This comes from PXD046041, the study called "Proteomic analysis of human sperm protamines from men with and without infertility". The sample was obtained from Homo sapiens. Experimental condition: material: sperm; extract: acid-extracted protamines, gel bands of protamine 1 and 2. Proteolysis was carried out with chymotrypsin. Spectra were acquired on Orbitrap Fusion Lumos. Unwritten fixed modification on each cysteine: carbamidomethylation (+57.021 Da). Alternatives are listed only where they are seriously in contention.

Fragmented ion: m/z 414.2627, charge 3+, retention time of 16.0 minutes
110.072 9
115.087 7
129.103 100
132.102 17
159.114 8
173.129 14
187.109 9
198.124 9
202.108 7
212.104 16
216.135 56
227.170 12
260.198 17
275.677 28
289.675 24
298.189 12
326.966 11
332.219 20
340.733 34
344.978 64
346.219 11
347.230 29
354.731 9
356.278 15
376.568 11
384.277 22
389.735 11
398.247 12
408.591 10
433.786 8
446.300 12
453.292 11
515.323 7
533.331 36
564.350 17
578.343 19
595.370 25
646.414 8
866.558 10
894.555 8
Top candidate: RKVPNLSVSKL
ID confidence: very strong, 99%
Competing matches: n/a
Mods: none
Calculated monoisotopic mass: 1239.7663 Da
Precursor error: -0.0 ppm
Explained intensity: 41%
Backbone bonds with an ion: 7 of 10
Source protein: Histone H1t (H1-6, P22492)
Residues whose order the peaks leave open: R1-V3, P4-N5
Fragment ions: [(132.102, "y1"), (260.198, "y2"), (289.675, "b5-NH3^2+"), (298.189, "b5^2+"), (346.219, "b6-NH3^2+"), (347.230, "y3"), (354.731, "b6^2+"), (356.278, "a3"), (384.277, "b3"), (389.735, "b7-NH3^2+"), (398.247, "b7^2+"), (408.591, "precursor-NH3^3+"), (446.300, "y4"), (515.323, "y5-H2O"), (533.331, "y5"), (578.343, "b5-NH3"), (595.370, "b5"), (646.414, "y6"), (866.558, "a8"), (894.555, "b8")]